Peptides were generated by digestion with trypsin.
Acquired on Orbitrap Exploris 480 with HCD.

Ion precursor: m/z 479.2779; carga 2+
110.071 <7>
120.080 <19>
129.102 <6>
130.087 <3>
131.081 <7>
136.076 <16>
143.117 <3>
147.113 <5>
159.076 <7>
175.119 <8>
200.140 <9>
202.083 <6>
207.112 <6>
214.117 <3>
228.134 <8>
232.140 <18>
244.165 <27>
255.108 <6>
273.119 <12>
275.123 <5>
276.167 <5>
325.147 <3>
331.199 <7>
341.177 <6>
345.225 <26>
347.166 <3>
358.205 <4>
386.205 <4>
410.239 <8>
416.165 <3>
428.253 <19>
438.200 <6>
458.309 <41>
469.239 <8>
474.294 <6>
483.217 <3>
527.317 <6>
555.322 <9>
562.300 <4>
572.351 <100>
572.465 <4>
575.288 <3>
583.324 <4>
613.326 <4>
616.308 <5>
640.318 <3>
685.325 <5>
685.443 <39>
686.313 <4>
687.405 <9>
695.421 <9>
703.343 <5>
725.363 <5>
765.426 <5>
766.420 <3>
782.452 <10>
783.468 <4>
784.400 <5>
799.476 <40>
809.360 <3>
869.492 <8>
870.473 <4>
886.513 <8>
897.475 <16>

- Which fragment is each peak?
  y1 = 175.12 | y2 = 232.14 | y3 = 345.23 | y4 = 458.31 | y5 = 572.35 | y6 = 685.44 | y7 = 799.48 | y8 = 886.51 | b2 = 159.08 | b3 = 273.12 | b4 = 386.21 | b6 = 613.33 | y5-NH3 = 555.32 | y7-NH3 = 782.45 | y8-NH3 = 869.49 | b3-H2O = 255.11 | b5-NH3 = 483.22 | b8-H2O = 765.43 | a2 = 131.08 | int. NL-CO = 200.14 | int. SN = 202.08 | int. NL = 228.13

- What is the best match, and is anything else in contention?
  ASNLNLIGR
ID confidence: 0.99

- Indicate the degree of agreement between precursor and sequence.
  Expected m/z 479.2774; deviation +1.0 ppm.